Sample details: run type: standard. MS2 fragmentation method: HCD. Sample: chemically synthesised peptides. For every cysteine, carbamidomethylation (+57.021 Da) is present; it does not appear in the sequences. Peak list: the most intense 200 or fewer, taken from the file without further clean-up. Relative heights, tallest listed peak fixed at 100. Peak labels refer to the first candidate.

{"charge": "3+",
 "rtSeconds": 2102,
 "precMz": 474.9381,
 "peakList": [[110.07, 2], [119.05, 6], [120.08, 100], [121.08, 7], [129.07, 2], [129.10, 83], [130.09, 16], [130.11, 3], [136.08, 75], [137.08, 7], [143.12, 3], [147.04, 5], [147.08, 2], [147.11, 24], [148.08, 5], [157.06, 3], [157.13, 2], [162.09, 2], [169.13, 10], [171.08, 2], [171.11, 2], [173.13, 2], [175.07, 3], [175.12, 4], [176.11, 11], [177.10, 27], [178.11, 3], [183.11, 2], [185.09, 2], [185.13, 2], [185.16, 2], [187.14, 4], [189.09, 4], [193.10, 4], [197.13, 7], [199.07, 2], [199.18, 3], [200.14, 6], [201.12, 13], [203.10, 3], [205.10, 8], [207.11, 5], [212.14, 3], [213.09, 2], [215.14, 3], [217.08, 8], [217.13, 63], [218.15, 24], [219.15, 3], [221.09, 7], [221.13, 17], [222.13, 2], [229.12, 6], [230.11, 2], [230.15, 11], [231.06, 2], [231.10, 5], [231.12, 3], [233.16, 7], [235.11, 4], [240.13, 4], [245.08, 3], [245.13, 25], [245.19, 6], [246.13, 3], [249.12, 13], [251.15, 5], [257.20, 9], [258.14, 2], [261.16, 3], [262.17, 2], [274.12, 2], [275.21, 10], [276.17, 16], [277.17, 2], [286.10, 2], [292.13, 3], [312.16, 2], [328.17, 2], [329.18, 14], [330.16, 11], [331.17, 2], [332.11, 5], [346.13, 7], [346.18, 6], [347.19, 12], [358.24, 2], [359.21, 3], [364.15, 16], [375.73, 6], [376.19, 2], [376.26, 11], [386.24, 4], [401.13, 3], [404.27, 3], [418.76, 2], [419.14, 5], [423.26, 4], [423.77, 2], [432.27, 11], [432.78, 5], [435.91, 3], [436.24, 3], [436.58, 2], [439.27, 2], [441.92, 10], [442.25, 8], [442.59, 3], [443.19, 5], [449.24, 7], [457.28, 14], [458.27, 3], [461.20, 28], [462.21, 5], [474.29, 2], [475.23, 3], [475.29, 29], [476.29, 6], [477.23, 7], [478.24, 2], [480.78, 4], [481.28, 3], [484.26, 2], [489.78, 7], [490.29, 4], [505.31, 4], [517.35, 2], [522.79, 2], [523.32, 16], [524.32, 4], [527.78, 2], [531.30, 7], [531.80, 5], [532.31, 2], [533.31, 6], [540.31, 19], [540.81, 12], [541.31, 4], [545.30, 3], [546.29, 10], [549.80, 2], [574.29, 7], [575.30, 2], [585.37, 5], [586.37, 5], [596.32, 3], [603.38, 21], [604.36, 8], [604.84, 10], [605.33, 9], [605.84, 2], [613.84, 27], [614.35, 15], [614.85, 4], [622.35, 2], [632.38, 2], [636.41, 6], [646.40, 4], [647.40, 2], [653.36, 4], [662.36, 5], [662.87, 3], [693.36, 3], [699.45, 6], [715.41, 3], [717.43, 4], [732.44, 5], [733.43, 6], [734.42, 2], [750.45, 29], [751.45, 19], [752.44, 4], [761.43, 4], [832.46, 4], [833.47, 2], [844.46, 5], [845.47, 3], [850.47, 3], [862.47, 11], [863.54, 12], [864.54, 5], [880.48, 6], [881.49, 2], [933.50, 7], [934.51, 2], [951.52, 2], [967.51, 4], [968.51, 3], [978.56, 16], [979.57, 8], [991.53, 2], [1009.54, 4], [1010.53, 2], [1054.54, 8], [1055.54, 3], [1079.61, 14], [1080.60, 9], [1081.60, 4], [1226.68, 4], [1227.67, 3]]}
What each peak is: 147.11: y1 +K | 218.15: y2 +A | 347.19: y3 +E | 603.38: y5 +KK | 750.45: y6 +F | 375.73: y6^2 | 863.54: y7 +I | 432.27: y7^2 | 978.56: y8 +D | 489.78: y8^2 | 1079.61: y9 +T | 540.31: y9^2 | 1226.68: y10 +F | 613.84: y10^2 | 662.36: y11^2 +P | 441.92: y11^3 | 197.13: b2 +VP | 129.10: y1-H2O | 130.09: y1-NH3 | 200.14: y2-H2O | 201.12: y2-NH3 | 329.18: y3-H2O | 330.16: y3-NH3 | 457.28: y4-H2O | 585.37: y5-H2O | 732.44: y6-H2O | 733.43: y6-NH3 | 423.26: y7-H2O^2 | 480.78: y8-H2O^2 | 531.30: y9-H2O^2 | 531.80: y9-NH3^2 | 604.84: y10-H2O^2 | 653.36: y11-H2O^2 | 169.13: a2 | 364.15: internal-FTD | 376.19: internal-DIF | 386.24: internal-KKE | 404.27: internal-FKK | 461.20: internal-PFTD | 477.23: internal-FTDI | 517.35: internal-IFKK | 533.31: internal-FKKE | 574.29: internal-PFTDI | 120.08: immonium F | 121.08: immonium F isotope | 130.11: y1-H2O isotope | 331.17: y3-NH3 isotope | 423.77: y7-H2O^2 isotope | 432.78: y7^2 isotope | 442.25: y11^3 isotope | 442.59: y11^3 2nd isotope | 462.21: internal-PFTD isotope | 478.24: internal-FTDI isotope | 481.28: y8-H2O^2 isotope | 490.29: y8^2 isotope | 540.81: y9^2 isotope | 541.31: y9^2 2nd isotope | 605.33: y10-H2O^2 isotope | 605.84: y10-H2O^2 2nd isotope | 614.35: y10^2 isotope | 614.85: y10^2 2nd isotope | 662.87: y11^2 isotope | 864.54: y7 isotope | 979.57: y8 isotope
Rank 1: VPFTDIFKKEAK 0.99
Modifications: none
Error: +0.4 ppm
Matched intensity: 48%
Bond coverage: 10 of 11
Neutral mass: 1421.792 Da